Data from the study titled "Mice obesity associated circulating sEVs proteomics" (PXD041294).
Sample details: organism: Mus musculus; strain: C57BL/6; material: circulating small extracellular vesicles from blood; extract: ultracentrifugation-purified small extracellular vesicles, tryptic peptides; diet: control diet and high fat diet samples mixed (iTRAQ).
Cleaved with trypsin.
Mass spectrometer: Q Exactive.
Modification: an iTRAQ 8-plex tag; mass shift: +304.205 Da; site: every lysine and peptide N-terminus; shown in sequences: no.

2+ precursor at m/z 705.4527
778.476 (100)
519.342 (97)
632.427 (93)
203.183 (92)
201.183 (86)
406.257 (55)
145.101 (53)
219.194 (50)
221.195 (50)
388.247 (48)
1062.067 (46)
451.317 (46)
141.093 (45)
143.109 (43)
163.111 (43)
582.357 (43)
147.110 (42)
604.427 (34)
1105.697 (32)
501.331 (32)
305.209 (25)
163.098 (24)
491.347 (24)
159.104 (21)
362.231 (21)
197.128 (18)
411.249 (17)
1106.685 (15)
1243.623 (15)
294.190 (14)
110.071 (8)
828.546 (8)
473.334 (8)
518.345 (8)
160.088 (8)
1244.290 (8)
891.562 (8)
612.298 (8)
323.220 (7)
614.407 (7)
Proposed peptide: TLLPVMK
Probability correct: 98%
Mass error: -2.0 ppm | Explained intensity: 40% | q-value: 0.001 | Order not fixed by the main ion series: P4-V5
Fragment annotation:
305.209,tag ion
406.257,b1
451.317,y1
491.347,a2
501.331,b2-H2O
519.342,b2
582.357,y2
604.427,a3
632.427,b3
778.476,y4
828.546,b5
891.562,y5